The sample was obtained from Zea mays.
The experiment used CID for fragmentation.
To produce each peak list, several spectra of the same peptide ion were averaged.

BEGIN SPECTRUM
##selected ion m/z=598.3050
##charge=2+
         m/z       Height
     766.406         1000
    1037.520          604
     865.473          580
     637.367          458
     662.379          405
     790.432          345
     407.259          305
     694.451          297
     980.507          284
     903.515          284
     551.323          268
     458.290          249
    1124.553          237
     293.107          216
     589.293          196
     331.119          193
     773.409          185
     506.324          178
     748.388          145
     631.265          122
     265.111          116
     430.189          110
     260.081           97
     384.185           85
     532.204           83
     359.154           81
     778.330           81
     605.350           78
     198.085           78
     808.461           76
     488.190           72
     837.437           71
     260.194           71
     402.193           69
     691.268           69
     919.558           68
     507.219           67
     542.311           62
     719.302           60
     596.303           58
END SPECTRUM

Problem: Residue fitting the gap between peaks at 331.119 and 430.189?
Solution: Gap 99.070: valine (V), residue mass 99.068.

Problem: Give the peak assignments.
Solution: 260.194 = y2, 407.259 = y3, 506.324 = y4, 637.367 = y5, 766.406 = y6, 865.473 = y7, 980.507 = y8, 1037.520 = y9, 1124.553 = y10, 331.119 = b4, 430.189 = b5, 748.388 = y6-H2O, 198.085 = b3-H2O, 402.193 = a5, 589.293 = prec-H2O++, 260.081 = int SGD, 359.154 = int SGDV, 507.219 = int EMVF

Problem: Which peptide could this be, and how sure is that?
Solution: {"ASGDVEMVFLK": "99%"}

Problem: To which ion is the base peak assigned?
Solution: That's y6 at m/z 766.406, in other words the last 6 residues (EMVFLK), charge 1+.

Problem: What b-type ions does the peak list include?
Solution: b4 and b5.